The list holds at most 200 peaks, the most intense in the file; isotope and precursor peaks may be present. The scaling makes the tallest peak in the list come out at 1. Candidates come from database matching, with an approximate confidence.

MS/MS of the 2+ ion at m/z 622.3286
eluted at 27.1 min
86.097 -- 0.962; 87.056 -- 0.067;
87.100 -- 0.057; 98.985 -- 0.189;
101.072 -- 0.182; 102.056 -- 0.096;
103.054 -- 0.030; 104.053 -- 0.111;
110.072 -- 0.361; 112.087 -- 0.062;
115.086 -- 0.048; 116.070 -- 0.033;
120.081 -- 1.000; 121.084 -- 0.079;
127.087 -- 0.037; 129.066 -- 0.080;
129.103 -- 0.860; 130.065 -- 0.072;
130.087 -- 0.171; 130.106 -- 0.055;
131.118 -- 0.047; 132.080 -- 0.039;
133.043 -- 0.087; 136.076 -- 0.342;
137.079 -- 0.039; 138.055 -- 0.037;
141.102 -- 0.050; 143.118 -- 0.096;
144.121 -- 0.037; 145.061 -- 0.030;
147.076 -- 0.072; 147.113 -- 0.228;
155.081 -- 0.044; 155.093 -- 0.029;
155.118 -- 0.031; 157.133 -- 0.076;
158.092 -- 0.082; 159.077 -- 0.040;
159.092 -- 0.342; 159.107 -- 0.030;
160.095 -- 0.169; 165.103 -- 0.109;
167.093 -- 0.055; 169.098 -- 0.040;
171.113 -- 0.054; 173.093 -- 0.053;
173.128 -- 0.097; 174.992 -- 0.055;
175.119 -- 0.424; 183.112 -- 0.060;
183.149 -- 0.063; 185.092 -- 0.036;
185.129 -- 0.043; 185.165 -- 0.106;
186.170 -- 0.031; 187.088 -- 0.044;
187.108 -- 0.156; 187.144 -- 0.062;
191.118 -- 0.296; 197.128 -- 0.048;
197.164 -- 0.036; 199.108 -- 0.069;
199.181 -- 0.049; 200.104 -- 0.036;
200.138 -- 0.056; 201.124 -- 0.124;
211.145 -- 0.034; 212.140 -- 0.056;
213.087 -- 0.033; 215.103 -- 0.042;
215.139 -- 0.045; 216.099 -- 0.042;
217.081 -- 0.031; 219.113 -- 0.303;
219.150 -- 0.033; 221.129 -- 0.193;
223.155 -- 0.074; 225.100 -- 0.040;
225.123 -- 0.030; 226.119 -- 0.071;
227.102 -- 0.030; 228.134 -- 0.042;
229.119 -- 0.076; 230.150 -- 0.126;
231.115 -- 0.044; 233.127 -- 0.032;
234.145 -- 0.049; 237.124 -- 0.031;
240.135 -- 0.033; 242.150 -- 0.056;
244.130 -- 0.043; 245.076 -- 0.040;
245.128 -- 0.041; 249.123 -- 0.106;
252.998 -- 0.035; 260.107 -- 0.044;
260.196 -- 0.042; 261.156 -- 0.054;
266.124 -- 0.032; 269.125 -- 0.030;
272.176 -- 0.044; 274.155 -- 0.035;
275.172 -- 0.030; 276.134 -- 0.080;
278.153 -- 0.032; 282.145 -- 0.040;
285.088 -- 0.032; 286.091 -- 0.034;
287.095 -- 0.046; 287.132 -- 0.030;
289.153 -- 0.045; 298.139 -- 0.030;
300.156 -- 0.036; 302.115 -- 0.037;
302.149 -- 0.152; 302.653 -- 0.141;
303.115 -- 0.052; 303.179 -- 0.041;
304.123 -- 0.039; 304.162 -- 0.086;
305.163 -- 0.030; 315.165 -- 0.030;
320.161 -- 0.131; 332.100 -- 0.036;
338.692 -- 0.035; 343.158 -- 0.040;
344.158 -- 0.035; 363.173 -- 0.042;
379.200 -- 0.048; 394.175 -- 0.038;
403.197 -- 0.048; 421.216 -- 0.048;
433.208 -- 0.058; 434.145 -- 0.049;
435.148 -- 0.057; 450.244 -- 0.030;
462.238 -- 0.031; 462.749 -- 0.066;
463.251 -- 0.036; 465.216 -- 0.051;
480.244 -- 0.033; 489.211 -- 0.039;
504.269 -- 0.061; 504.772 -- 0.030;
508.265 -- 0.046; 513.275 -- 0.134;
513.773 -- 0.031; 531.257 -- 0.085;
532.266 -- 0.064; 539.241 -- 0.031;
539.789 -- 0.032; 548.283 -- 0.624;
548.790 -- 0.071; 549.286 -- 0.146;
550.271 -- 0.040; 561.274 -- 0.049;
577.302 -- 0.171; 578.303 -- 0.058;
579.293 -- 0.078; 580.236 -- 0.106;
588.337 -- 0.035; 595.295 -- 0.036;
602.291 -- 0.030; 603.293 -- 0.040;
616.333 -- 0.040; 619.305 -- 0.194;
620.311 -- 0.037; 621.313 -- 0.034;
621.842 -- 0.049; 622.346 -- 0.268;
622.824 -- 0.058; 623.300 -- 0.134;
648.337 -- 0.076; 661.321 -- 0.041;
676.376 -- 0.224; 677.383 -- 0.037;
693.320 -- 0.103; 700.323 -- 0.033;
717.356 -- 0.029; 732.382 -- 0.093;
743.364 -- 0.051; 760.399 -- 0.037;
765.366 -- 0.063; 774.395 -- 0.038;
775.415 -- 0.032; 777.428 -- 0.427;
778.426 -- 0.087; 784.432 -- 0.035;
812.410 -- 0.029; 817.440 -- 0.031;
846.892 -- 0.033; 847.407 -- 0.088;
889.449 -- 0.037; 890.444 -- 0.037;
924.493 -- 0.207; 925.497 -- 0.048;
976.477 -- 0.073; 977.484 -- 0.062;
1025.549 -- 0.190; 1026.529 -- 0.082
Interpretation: FATFTKPFER
Confidence: 99%
Modifications: none; Chemical formula: C60H86N14O15; Share of listed intensity explained: 30%; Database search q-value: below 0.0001; From protein: Sorting and assembly machinery component 50 (EmuJ_000320200, A0A068Y267); Residues: 143-152; Species: Echinococcus multilocularis; Order taken from the database: F1-A2, P7-F8
Matched peaks:
- y1+, 175.119
- y2+, 304.162
- y4+, 548.283
- y5+, 676.376
- y5++, 338.692
- y6+, 777.428
- y7+, 924.493
- y7++, 462.749
- y8+, 1025.549
- y8++, 513.275
- b2+, 219.113
- b3+, 320.161
- y1-NH3+, 158.092
- y2-NH3+, 287.132
- y4-NH3+, 531.257
- y6-NH3+, 760.399
- y8-H2O++, 504.269
- y9-H2O++, 539.789
- b3-H2O+, 302.149
- b5-H2O+, 550.271
- b7-H2O+, 775.415
- b8-NH3++, 462.238
- a2+, 191.118
- Imm-E, 102.056
- Imm-R-NH3, 112.087
- Imm-F, 120.081
- Imm-F isotope, 121.084
- y2+ isotope, 305.163
- y7++ isotope, 463.251
- y8-H2O++ isotope, 504.772
- y8++ isotope, 513.773
- y4+ isotope, 549.286
- y5+ isotope, 677.383
- y6+ isotope, 778.426
- y7+ isotope, 925.497

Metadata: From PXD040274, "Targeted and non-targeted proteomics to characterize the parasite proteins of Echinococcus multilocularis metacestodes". The sample originates from Echinococcus multilocularis. Sample conditions: material: metacestode vesicle tissue; method: nanoLC C18, Q Exactive, data-dependent label-free. Protein digestion was performed with trypsin. MS2 fragmentation method: HCD.